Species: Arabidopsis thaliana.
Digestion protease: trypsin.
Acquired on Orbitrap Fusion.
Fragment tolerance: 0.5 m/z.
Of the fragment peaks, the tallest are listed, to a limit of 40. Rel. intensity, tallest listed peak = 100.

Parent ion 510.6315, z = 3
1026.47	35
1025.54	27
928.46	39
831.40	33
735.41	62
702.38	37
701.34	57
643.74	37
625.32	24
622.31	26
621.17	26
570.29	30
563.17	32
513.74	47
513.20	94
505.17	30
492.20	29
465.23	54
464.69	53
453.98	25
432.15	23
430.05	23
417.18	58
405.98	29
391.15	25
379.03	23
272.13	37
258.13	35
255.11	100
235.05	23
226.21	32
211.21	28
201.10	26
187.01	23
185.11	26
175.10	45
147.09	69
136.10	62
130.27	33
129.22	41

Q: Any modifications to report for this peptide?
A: Modifications to report: none.

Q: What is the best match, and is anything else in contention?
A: KDFLAQGVRPSALK, probability 0.99

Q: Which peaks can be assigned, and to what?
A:
mz,ion
147.09,y1
391.15,b3
430.05,b8++ or y12+++
513.74,y10++
570.29,y11++
643.74,y12++
701.34,y13++
1026.47,y10

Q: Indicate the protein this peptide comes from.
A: Beta-glucosidase 21 (BGLU21, Q9C525), residues 507 to 520; it is shared, with other genes numbering 3.